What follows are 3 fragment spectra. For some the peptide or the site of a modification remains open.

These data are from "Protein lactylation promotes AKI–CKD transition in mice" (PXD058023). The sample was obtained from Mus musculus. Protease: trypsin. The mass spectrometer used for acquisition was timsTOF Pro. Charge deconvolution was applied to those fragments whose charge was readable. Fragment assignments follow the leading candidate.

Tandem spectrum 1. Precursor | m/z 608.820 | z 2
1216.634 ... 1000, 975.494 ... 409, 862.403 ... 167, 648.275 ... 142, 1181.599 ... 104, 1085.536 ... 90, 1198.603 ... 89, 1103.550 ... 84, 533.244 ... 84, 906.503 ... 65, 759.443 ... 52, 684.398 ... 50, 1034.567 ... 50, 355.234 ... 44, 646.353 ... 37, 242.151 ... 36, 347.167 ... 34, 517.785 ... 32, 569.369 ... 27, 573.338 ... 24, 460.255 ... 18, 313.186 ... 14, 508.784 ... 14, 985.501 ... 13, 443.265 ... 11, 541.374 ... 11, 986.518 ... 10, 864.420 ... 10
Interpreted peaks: 242.151 (b2); 347.167 (y3); 355.234 (b3); 533.244 (y4); 684.398 (b6); 862.403 (y7); 975.494 (y8); 1216.634 (p)
Leading candidate: QLLESLWGDR
Probability: 60%

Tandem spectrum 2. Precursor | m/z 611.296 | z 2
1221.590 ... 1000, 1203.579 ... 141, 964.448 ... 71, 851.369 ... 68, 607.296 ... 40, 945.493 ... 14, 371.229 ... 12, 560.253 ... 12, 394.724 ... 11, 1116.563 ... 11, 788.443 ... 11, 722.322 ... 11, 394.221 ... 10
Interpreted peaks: 371.229 (b3); 607.296 (y5); 722.322 (y6); 851.369 (y7); 964.448 (y8); 1221.590 (p)
Leading candidate: EKIEDNGNFR
Probability: 90%
Molecular formula: C51H80N16O19 | Intensity explained: 85% | Bonds covered: 4 of 9

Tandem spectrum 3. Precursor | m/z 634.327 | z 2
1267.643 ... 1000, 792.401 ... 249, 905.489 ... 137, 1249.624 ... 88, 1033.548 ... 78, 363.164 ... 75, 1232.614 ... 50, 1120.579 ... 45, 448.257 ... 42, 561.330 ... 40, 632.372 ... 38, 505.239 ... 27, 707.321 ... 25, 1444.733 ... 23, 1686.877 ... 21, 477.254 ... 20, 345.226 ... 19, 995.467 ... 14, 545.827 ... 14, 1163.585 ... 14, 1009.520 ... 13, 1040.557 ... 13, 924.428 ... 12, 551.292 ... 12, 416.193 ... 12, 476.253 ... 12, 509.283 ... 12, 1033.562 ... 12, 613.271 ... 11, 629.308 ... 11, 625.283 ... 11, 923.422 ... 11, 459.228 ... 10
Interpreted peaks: no ion series assigned
Leading candidate: no peptide assigned